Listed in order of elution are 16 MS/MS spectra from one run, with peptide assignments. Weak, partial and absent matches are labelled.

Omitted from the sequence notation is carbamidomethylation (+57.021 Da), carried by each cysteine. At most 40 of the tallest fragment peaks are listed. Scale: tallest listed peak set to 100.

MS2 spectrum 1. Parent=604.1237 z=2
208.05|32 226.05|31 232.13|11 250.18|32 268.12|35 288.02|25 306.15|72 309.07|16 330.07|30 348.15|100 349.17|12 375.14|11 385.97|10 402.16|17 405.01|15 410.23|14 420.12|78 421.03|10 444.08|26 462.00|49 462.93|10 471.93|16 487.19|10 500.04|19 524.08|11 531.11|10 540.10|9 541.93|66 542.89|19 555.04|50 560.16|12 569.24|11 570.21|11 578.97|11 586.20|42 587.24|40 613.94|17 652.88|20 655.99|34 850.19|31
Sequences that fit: no peptide assigned
Precursor neutral mass: 1206.233 Da

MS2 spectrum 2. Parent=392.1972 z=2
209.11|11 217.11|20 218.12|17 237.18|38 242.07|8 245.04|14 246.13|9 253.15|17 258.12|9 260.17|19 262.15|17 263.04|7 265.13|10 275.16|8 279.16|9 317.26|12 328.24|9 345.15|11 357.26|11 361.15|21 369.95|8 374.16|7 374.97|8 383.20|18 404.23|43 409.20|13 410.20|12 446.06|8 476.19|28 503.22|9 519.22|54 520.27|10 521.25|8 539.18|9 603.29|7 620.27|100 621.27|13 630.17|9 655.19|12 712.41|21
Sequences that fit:
1. YTDSGLK (confidence 90%)
Molecular formula: C34H54N8O13
Bonds covered: 5 of 6
Precursor neutral mass: 782.380 Da
Marked peaks:
y2 260.17
y3 317.26
y4 404.23
y5 519.22
y6 620.27
b2 265.13
y2-H2O 242.07
y6-NH3 603.29
a2 237.18
parent-H2O^2+ 383.20
y5 M+1 520.27
y6 M+1 621.27

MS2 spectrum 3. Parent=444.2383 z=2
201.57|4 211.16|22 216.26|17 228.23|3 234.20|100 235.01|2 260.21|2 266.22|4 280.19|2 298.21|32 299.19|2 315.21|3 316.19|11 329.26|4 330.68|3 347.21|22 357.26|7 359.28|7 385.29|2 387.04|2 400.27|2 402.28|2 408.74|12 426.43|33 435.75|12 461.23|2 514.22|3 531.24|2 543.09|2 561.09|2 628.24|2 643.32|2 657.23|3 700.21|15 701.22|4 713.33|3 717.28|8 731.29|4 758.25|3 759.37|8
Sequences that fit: no confident match
Precursor neutral mass: 886.462 Da

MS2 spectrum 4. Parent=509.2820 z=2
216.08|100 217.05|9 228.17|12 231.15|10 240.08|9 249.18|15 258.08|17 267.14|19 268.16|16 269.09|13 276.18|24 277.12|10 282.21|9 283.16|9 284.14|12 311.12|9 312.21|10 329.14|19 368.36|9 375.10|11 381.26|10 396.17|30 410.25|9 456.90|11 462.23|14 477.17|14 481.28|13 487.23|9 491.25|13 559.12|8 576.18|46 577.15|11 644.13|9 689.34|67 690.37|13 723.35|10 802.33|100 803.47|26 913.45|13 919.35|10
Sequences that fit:
1. SQLINSVEK (confidence 95%)
Molecular formula: C43H76N12O16
Bonds covered: 6 of 8
Precursor neutral mass: 1016.549 Da
Marked peaks:
y2 276.18
y3 375.10
y4 462.23
y5 576.18
y6 689.34
y7 802.33
b2 216.08
b3 329.14
y2-H2O 258.08
y8-NH3 913.45
b3-H2O 311.12
b3-NH3 312.21
y5 M+1 577.15
y6 M+1 690.37
y7 M+1 803.47

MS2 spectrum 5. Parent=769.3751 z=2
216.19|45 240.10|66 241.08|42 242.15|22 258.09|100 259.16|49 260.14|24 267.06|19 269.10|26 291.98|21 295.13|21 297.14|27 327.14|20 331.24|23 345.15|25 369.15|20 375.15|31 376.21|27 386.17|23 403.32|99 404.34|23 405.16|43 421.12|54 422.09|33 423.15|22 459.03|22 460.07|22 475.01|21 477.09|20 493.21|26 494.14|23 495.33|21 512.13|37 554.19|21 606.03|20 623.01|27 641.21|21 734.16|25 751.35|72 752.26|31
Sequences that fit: none found
Precursor neutral mass: 1536.736 Da

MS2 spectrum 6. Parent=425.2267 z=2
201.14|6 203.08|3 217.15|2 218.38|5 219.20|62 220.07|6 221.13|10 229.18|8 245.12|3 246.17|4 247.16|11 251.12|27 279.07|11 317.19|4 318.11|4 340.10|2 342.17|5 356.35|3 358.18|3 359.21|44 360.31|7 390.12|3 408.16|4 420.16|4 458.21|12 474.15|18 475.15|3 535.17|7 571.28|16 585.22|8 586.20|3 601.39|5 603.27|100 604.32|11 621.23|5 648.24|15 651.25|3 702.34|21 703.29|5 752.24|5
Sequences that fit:
1. FVEDLAR (confidence 95%)
Molecular formula: C38H60N10O12
Bonds covered: 5 of 6
Precursor neutral mass: 848.439 Da
Marked peaks:
y2 246.17
y3 359.21
y4 474.15
y5 603.27
y6 702.34
b2 247.16
y3-NH3 342.17
y5-H2O 585.22
b3-H2O 358.18
a2 219.20
y3 M+1 360.31
y4 M+1 475.15
y6 M+1 703.29

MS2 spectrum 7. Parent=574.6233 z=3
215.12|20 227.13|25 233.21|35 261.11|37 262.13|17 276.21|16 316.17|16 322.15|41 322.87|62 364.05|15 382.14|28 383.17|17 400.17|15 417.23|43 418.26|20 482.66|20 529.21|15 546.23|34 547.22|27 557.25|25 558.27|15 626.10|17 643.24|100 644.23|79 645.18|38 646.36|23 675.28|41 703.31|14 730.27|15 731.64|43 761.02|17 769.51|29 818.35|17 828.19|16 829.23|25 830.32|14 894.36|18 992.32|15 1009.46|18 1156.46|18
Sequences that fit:
1. MEIGSGESIDGRPVFK (confidence 90%)
Molecular formula: C74H120N20O25S
Bonds covered: 4 of 15
Precursor neutral mass: 1720.848 Da
Marked peaks:
y6 703.31
y7 818.35
y13^2+ 675.28
y14^2+ 731.64
b2 261.11
y2-H2O 276.21
b6-H2O 557.25
a2 233.21

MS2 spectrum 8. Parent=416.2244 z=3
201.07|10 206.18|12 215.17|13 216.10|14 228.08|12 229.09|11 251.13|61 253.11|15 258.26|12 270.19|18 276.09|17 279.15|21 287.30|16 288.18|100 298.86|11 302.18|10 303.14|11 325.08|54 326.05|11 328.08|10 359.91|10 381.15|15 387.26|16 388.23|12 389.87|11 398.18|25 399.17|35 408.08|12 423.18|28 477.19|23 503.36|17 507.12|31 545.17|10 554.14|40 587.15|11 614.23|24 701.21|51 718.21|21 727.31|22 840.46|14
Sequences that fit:
1. TGFTLIHSGWK (confidence 85%)
Molecular formula: C59H87N15O15
Bonds covered: 5 of 10
Precursor neutral mass: 1245.651 Da
Marked peaks:
y4 477.19
y5 614.23
y6 727.31
y7 840.46
y9^2+ 545.17
b3-H2O 288.18

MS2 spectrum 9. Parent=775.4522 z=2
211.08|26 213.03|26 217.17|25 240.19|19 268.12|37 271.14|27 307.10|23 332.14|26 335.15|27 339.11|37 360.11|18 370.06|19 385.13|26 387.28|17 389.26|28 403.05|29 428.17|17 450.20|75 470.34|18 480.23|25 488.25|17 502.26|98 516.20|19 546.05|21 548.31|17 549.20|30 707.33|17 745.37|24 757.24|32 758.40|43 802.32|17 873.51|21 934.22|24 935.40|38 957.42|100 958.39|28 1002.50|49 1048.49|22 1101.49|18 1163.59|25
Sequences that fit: unknown
Precursor neutral mass: 1548.890 Da

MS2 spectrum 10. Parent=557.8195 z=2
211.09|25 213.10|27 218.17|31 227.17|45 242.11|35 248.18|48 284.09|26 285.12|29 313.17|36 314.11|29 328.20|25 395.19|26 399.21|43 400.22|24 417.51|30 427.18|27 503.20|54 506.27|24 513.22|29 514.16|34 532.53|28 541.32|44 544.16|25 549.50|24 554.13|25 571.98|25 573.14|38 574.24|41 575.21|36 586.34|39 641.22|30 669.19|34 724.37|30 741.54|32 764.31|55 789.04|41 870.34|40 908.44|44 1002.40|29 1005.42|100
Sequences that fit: unassigned
Precursor neutral mass: 1113.624 Da

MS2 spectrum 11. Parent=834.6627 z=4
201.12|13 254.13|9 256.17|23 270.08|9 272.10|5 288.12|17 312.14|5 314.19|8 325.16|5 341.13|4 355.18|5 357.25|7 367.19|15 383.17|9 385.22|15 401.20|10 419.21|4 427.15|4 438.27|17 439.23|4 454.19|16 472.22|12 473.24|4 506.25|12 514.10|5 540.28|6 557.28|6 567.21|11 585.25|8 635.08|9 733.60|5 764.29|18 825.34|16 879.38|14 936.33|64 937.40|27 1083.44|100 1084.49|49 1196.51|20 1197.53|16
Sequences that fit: no reliable match
Precursor neutral mass: 3334.622 Da

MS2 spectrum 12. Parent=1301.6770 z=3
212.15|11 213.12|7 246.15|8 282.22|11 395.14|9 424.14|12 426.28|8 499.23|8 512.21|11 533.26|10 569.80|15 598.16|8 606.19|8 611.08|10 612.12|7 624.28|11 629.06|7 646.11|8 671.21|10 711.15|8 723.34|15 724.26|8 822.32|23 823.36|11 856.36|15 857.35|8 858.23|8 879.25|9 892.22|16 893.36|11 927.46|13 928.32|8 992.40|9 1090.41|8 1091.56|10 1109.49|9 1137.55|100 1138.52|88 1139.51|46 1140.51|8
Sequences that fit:
1. TTTNDITETNEIPNPDSLVVGQTIVIPIAGQFYDVK (confidence 60%)
Precursor neutral mass: 3902.009 Da
Marked peaks:
y2 246.15
y5 671.21
y7 856.36
y8 927.46
y10 1137.55
b5 533.26
b10 1091.56
y7 M+1 857.35
y8 M+1 928.32
y10 M+1 1138.52

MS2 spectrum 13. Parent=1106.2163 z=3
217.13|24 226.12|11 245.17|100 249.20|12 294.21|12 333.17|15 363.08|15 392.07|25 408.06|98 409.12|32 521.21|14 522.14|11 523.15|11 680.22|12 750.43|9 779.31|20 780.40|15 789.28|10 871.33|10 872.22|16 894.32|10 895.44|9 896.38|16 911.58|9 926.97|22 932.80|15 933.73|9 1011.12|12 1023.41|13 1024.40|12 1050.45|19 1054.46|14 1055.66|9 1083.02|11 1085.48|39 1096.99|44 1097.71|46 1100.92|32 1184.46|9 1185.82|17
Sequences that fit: unknown
Precursor neutral mass: 3315.627 Da

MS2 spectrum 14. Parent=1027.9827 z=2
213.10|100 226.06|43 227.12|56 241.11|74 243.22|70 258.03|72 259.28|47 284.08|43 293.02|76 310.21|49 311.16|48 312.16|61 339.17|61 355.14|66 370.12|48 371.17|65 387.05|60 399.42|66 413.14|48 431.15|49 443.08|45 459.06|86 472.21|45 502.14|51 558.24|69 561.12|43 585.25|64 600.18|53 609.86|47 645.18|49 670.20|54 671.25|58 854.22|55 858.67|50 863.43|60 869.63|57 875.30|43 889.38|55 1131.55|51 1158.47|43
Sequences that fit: none found
Precursor neutral mass: 2053.951 Da

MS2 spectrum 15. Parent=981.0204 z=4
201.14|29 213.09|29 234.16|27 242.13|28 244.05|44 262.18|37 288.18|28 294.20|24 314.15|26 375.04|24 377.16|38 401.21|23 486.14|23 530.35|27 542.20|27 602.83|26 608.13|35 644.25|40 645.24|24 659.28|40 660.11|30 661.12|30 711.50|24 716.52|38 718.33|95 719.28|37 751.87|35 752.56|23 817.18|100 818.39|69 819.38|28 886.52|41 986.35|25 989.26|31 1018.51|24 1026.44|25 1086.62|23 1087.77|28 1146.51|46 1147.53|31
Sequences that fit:
1. (+42.01)-MNSVDLTADLQALLTCPNVRHNLSAAQLTEKVLSR (confidence 40%)
Precursor neutral mass: 3920.052 Da
Marked peaks:
y2 262.18
y18^2+ 1018.51
b2 288.18
b9 989.26
b3 or y3 375.04

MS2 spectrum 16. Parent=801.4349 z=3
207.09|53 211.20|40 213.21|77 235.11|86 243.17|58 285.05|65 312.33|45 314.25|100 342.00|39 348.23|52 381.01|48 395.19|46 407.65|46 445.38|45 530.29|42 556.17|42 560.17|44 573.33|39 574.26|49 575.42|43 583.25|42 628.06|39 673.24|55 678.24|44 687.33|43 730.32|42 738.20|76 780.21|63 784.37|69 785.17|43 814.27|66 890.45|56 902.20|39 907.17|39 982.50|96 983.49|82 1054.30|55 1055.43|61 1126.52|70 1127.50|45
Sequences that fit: not identified
Precursor neutral mass: 2401.283 Da

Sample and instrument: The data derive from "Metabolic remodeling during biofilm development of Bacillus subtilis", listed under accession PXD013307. The sample was taken from Bacillus subtilis subsp. subtilis NCIB 3610 = ATCC 6051 = DSM 10. Experimental condition: strain: NCIB 3610; material: pellicle biofilm cells; time: 32 h. Digestion of the proteins employed trypsin. The fragments were produced by HCD. Fragments were measured at unit resolution, so match them within 0.5 m/z.